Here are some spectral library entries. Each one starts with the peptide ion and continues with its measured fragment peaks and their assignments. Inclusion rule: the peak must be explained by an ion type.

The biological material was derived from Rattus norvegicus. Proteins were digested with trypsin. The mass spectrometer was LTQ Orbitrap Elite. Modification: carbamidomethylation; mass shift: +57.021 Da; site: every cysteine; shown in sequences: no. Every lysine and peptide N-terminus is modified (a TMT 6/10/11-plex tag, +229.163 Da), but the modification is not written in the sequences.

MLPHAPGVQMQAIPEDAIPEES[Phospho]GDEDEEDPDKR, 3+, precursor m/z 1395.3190
1957.851 0.22 "y15-H3PO4" | 1944.990 0.04 "b16" | 1731.754 0.03 "y13-H3PO4" | 1603.869 0.18 "b13" | 1602.713 0.04 "y12-H3PO4" | 1575.874 0.05 "a13"
1533.702 0.03 "y11" | 1490.783 0.13 "b12" | 1462.787 0.03 "a12" | 1419.747 0.06 "b11" | 1361.639 0.06 "y9" | 1343.627 0.03 "y9-H2O"
1291.684 0.05 "b10" | 1242.049 0.07 "y20-H3PO4²⁺" | 1232.603 0.03 "y8" | 1160.646 0.06 "b9" | 1117.571 0.10 "y7" | 1071.490 0.06 "y17-H3PO4²⁺"
1032.587 0.09 "b8" | 1004.595 0.03 "a8" | 988.529 0.03 "y6" | 979.428 0.33 "y15-H3PO4²⁺" | 859.486 0.05 "y5" | 802.437 0.19 "b13²⁺"
779.445 0.66 "b5" | 767.348 0.10 "y11²⁺" | 751.450 0.15 "a5" | 745.895 0.57 "b12²⁺" | 744.458 1.00 "y4" | 737.384 0.04 "b12-NH3²⁺"
727.429 0.07 "y4-NH3" | 726.447 0.06 "y4-H2O" | 710.375 0.41 "b11²⁺" | 708.408 0.37 "b4" | 681.324 0.08 "y9²⁺" | 680.412 0.09 "a4"
646.348 0.16 "b10²⁺" | 641.309 0.09 "PGVQMQ internal" | 616.802 0.03 "y8²⁺" | 580.827 0.27 "b9²⁺" | 571.349 0.05 "b3" | 570.344 0.03 "PDK internal"
559.289 0.07 "y7²⁺" | 532.378 0.69 "y2" | 526.252 0.07 "PEDAI internal" | 516.798 0.08 "b8²⁺" | 515.351 0.05 "y2-NH3" | 513.250 0.05 "PGVQM internal"
474.296 0.49 "b2" | 467.263 0.06 "b7²⁺" | 459.202 0.04 "QMQA internal" | 446.300 0.06 "a2" | 413.167 0.28 "PEDA internal" | 390.226 0.04 "b5²⁺"
388.165 0.03 "QMQ internal" | 382.209 0.12 "PGVQ internal" | 372.732 0.27 "y4²⁺" | 361.211 0.26 "b1" | 354.708 0.03 "b4²⁺" | 342.130 0.14 "PED internal"
333.216 0.07 "a1" | 331.144 0.03 "MQA internal" | 266.692 0.23 "y2²⁺" | 260.107 0.03 "QM internal" | 254.150 0.03 "PGV internal" | 235.119 0.08 "PH internal"
230.170 0.15 "tag ion" | 227.103 0.06 "PE internal" | 175.119 0.08 "y1"
Assignment confidence: almost certain, 99%

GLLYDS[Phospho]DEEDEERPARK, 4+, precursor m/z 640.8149
1348.612 0.03 "b10-H3PO4" | 1032.494 0.04 "y15-H3PO4²⁺ iso1" | 1032.001 0.03 "y15-H3PO4²⁺" | 975.490 0.08 "b7-H3PO4" | 893.923 0.15 "y13-H3PO4²⁺" | 836.410 0.04 "y12-H3PO4²⁺"
791.451 0.08 "b5" | 744.383 0.06 "y10²⁺" | 735.879 0.05 "y10-NH3²⁺" | 735.383 0.04 "y10-H2O²⁺" | 679.864 0.07 "y9²⁺" | 676.423 0.15 "b4"
671.354 0.09 "y9-NH3²⁺" | 648.428 0.03 "a4" | 616.570 0.97 "precursor-H3PO4⁴⁺ iso1" | 616.319 1.00 "precursor-H3PO4⁴⁺" | 615.343 0.08 "y8²⁺" | 606.830 0.12 "y8-NH3²⁺"
557.830 0.09 "y7²⁺" | 549.317 0.09 "y7-NH3²⁺" | 548.827 0.03 "y7-H2O²⁺" | 534.935 0.04 "y11³⁺" | 513.360 0.55 "b3" | 496.927 0.15 "y10³⁺ iso1"
496.593 0.14 "y10³⁺" | 493.308 0.04 "y6²⁺" | 485.365 0.08 "a3" | 484.796 0.04 "y6-NH3²⁺" | 453.913 0.07 "y9³⁺ iso1" | 453.579 0.05 "y9³⁺"
428.787 0.03 "y5²⁺" | 410.565 0.08 "y8³⁺" | 400.276 0.38 "b2" | 376.276 0.22 "y1" | 372.280 0.09 "a2" | 372.222 0.15 "y7³⁺"
350.737 0.09 "y4²⁺" | 329.210 0.07 "y6³⁺" | 287.192 0.07 "b1" | 286.194 0.13 "y5³⁺" | 230.170 0.77 "tag ion" | 136.076 0.51 "immonium Y"
102.055 0.09 "immonium E"
Assignment confidence: almost certain, 99%

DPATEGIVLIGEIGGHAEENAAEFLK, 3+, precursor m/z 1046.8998
1279.672 0.36 "y9" | 1238.730 0.30 "b10" | 1125.635 0.49 "b9" | 1012.552 0.63 "b8" | 913.486 0.60 "b7" | 894.995 0.22 "b16²⁺"
836.514 0.35 "y5" | 800.401 0.51 "b6" | 765.473 0.29 "y4" | 636.430 0.32 "y3" | 489.361 0.29 "y2" | 376.276 0.94 "y1"
345.198 0.67 "b1" | 272.124 0.36 "AAE internal" | 230.170 0.94 "tag ion" | 120.081 1.00 "immonium F" | 110.071 0.65 "immonium H" | 102.055 0.22 "immonium E"
Assignment confidence: almost certain, 99%

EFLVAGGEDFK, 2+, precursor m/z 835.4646
1311.715 0.14 "y10" | 1164.646 0.12 "y9" | 1147.584 0.20 "b9" | 1051.562 0.33 "y8" | 952.494 0.47 "y7" | 881.457 0.23 "y6"
846.493 0.11 "b6" | 824.438 0.10 "y5" | 789.471 0.25 "b5" | 718.434 0.49 "b4" | 638.372 0.14 "y3" | 619.365 0.67 "b3"
591.371 0.18 "a3" | 523.344 0.60 "y2" | 506.281 0.63 "b2" | 478.287 0.18 "a2" | 376.275 0.42 "y1" | 359.213 0.61 "b1"
331.218 0.21 "a1" | 261.160 0.04 "FL internal" | 230.170 1.00 "tag ion" | 120.081 0.07 "immonium F" | 102.055 0.05 "immonium E"
Assignment confidence: almost certain, 99%